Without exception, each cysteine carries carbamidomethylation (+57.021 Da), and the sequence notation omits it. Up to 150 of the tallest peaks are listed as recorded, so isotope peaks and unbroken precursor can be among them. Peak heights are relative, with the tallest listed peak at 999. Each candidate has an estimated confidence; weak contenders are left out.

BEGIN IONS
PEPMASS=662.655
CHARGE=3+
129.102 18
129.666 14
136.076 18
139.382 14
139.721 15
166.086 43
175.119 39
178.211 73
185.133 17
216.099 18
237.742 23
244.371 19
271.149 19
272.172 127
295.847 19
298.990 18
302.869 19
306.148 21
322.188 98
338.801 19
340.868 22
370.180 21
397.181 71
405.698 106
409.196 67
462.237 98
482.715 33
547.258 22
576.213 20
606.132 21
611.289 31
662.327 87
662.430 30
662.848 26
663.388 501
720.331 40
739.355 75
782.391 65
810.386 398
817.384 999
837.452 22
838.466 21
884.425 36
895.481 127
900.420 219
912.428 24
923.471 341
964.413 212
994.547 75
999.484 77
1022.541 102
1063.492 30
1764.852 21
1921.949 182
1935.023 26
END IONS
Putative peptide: GGRPNEQALVM[Oxidation]PTW[Dioxidation]EPR
Reliability: 85%
Also possible: anything else (15%)
PTMs: oxidation on M11 and dioxidation on W14
Monoisotopic mass: 1984.9425 Da
Cleavages seen: 10 of 16
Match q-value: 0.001
Taxon: Trichoplusia ni
Matched peaks: 175.119: y1, 271.149: b3, 272.172: y2, 306.148: b6^2, 370.180: b7^2, 397.181: b8-NH3^2, 405.698: b8^2, 409.196: y6^2, 462.237: b9^2, 482.715: y7^2, 611.289: b6, 720.331: y5, 739.355: b7, 782.391: a8, 810.386: b8, 817.384: y6, 895.481: a9, 900.420: y7-CH4SO, 923.471: b9, 964.413: y7, 994.547: a10, 999.484: y8-CH4SO, 1022.541: b10, 1063.492: y8

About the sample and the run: Species in the dataset: Spodoptera frugiperda and Trichoplusia ni. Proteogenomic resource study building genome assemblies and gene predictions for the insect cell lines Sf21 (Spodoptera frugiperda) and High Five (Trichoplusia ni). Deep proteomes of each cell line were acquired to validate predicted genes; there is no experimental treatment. Experimental condition: strain: High Five; material: cells; extract: tryptic peptides, high pH reversed-phase prefractionated; method: MaxQuant Andromeda peak list, HCD FTMS. Proteolysis was carried out with trypsin. The software merged each recognised isotope cluster into one peak at charge 1.